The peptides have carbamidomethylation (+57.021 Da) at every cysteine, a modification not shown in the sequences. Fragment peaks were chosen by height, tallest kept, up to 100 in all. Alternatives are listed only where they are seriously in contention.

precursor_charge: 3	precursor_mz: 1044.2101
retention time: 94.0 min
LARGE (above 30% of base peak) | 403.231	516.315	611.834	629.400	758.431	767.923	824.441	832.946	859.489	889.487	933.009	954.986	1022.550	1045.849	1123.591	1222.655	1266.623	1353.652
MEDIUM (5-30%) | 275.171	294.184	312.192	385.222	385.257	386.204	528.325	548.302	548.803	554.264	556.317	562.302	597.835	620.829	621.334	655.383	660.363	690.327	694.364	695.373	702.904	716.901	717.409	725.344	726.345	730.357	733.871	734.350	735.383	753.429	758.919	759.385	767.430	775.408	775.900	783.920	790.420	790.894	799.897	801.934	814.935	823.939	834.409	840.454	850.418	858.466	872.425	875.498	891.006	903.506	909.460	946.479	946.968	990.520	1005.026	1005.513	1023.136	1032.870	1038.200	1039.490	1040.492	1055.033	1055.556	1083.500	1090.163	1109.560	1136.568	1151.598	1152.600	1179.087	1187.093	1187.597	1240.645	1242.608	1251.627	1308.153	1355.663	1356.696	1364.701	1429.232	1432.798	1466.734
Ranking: {"VSLPHQNIGYIPLTMISDEYTELIQQK": 0.99}
PTMs: none
Calculated mass: 3129.6056 Da
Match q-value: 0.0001
Protein: S1 motif domain-containing protein (XAT740_LOCUS39642, A0A815TBA1)
Annotated peaks:
y(2): 275.171
PLT-18 internal: 294.184
PLT internal: 312.192
y(3)-18: 385.222
y(3)-17: 386.204
y(3): 403.231
y(4): 516.315
PLTMI internal: 556.317
b(11)(2+): 611.834
y(5): 629.400
b(12)(2+): 660.363
b(13)(2+): 716.901
y(12)(2+): 733.871
y(6): 758.431
b(14)-17(2+): 758.919
b(7)-17: 759.385
b(14)(2+): 767.430
b(15)-18(2+): 823.939
b(15)-17(2+): 824.441
b(15)(2+): 832.946
y(7): 859.489
b(8): 889.487
b(17)(2+): 933.009
y(16)-17(2+): 946.479
y(16)(2+): 954.986
b(18)(2+): 990.520
y(8)-17: 1005.513
y(8): 1022.550
p-18(3+): 1038.200
b(19)(2+): 1055.033
b(10): 1109.560
b(20)(2+): 1136.568
y(9): 1151.598
y(9) M+1: 1152.600
b(21)(2+): 1187.093
b(21)(2+) M+1: 1187.597
b(11): 1222.655
b(22)-18(2+): 1242.608
b(22)(2+): 1251.627
y(10): 1266.623
b(23)(2+): 1308.153
y(11): 1353.652
b(24)(2+): 1364.701
b(13): 1432.798
y(12): 1466.734

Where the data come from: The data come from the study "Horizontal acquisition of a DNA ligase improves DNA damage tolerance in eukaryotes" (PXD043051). The sample was sourced from Adineta vaga. Sample details: material: whole animal soluble protein extract. Digestion enzyme: trypsin. Run on timsTOF Pro.